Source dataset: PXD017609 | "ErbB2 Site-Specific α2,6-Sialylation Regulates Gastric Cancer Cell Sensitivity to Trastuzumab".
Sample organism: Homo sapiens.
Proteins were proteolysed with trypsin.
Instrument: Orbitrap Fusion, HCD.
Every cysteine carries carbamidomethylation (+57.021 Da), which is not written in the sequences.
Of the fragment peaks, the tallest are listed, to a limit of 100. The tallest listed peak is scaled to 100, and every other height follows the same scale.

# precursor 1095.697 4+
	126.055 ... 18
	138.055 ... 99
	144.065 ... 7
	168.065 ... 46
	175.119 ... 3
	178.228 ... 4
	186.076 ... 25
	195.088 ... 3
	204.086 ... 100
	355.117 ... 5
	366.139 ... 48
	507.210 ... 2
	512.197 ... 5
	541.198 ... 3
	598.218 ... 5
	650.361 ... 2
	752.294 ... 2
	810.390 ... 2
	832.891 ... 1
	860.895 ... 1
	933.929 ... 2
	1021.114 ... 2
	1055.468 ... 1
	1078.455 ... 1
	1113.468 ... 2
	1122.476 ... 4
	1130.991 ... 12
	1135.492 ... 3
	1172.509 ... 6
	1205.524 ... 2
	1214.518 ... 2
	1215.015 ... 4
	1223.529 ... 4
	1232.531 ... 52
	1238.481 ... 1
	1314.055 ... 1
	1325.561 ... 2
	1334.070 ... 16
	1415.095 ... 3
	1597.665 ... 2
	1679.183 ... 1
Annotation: 138.055 ox HexNAc fragment | 144.065 ox HexNAc fragment | 168.065 ox HexNAc-2H2O | 175.119 y1 | 186.076 ox HexNAc-H2O | 195.088 b2 | 204.086 ox HexNAc | 355.117 b3 | 366.139 ox HexHexNAc | 512.197 ox HexHexNAcFuc | 541.198 b4 | 598.218 b5 | 650.361 y5 | 752.294 b7 | 810.390 y6 | 860.895 y15^2+ | 1078.455 b10 | 1130.991 Y0^2+ | 1232.531 Y1^2+ | 1238.481 b11 | 1334.070 Y2^2+ | 1415.095 Y3^2+
Peptide: GHCWGPGPTQCVNCSQFLR plus an N-glycan near 2118 Da; its composition is open, taking the precursor as the M+1 isotope peak
Match confidence: 90%
Measured neutral mass: 4378.759 Da